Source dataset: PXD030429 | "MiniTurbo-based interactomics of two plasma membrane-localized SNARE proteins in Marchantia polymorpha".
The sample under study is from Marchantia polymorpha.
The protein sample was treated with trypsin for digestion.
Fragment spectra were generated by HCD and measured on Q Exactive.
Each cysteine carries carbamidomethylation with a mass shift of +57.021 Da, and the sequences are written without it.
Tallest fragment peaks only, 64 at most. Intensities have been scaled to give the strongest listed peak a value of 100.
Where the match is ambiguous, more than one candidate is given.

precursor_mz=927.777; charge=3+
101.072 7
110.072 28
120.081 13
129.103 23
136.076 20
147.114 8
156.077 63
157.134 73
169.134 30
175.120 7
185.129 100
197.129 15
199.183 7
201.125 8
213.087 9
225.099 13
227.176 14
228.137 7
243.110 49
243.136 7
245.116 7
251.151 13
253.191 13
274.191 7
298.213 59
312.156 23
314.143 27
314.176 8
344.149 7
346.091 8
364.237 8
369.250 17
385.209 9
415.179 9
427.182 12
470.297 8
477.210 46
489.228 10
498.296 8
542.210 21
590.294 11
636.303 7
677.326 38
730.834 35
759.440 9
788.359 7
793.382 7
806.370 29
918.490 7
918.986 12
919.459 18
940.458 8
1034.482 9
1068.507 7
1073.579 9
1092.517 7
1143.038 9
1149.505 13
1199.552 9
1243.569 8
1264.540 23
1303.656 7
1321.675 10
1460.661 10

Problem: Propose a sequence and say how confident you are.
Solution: ALLAETSFKESGSPVDDDLESIYASH (0.99)

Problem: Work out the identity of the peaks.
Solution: imm. H (110.072); imm. F (120.081); imm. Y (136.076); y1 (156.077); a2 (157.134); internal PV-CO (169.134); b2 (185.129); internal PV (197.129); internal LL-CO (199.183); internal SI (201.125); y2-H2O (225.099); internal LL (227.176); y2 (243.110); internal LE (243.136); b3 (298.213); internal PVD (312.156); y3 (314.143); internal DDD (346.091); b4 (369.250); internal PVDD (427.182); a5 (470.297); y4 (477.210); b5 (498.296); internal PVDDD (542.210); y5 (590.294); y6 (677.326); y13++ (730.834); y7-H2O (788.359); y7 (806.370); y8 (919.459); y9 (1034.482); y10 (1149.505); y11 (1264.540); b13-H2O (1303.656); b13 (1321.675); y13 (1460.661)

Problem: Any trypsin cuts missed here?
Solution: 1 found, after K9.